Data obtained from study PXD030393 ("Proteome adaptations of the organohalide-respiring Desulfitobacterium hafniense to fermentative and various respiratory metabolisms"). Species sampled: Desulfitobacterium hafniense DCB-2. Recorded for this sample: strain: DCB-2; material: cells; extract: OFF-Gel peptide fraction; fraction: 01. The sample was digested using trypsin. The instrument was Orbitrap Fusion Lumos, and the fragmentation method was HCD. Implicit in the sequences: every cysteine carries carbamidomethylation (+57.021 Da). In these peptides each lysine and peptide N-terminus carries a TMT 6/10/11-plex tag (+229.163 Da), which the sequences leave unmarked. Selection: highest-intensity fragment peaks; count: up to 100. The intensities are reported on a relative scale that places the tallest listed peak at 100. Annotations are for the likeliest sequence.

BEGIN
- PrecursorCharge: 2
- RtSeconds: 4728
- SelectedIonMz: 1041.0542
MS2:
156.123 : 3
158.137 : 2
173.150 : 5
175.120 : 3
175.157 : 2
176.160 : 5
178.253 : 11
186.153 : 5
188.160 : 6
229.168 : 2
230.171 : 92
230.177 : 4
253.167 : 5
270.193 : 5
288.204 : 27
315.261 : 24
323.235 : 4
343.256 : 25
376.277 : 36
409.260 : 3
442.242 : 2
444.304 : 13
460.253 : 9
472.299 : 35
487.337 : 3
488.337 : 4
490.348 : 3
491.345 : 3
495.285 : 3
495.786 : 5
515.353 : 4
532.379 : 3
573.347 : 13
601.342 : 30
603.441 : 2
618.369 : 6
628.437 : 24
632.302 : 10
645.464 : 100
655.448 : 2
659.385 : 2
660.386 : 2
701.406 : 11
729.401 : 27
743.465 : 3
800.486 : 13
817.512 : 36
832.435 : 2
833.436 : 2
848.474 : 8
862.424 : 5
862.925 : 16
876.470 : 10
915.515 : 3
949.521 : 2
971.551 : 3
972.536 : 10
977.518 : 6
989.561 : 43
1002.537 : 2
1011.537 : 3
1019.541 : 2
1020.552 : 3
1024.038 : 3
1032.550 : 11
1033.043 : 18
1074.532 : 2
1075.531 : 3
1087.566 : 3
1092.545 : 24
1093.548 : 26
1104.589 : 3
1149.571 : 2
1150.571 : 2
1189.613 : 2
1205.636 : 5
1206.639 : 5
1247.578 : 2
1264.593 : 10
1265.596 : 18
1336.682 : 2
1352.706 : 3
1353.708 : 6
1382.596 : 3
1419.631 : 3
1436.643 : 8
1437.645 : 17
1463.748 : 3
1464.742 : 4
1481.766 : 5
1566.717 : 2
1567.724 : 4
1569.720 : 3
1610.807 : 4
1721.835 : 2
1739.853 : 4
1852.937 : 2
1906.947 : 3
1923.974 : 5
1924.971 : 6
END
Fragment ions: 376.277 = y1; 532.379 = y2; 645.464 = y3; 817.512 = y5; 989.561 = y7; 495.285 = y7^2+; 1104.589 = y8; 1205.636 = y9; 1352.706 = y10; 343.256 = b1; 472.299 = b2; 601.342 = b3; 729.401 = b4; 876.470 = b5; 977.518 = b6; 1092.545 = b7; 1149.571 = b8; 1264.593 = b9; 1436.643 = b11; 515.353 = y2-NH3; 628.437 = y3-NH3; 743.465 = y4-NH3; 800.486 = y5-NH3; 915.515 = y6-NH3; 971.551 = y7-H2O; 972.536 = y7-NH3; 1087.566 = y8-NH3; 1463.748 = y11-NH3; 1721.835 = y13-NH3; 1074.532 = b7-H2O; 1247.578 = b9-NH3; 315.261 = a1; 444.304 = a2; 573.347 = a3; 701.406 = a4; 848.474 = a5; 949.521 = a6; 1032.550 = parent-NH3^2+; 270.193 = int(LR); 442.242 = int(GDLR); 230.171 = whole tag; 1033.043 = parent-NH3^2+ isotope; 1093.548 = b7 isotope; 1150.571 = b8 isotope; 1206.639 = y9 isotope; 1464.742 = y11-NH3 isotope
Likeliest peptide: LEEQFTDGDGDLRK - 0.99
Explained intensity: 73% | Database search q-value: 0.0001 | Species: Desulfitobacterium hafniense | Precursor neutral mass: 2080.094 Da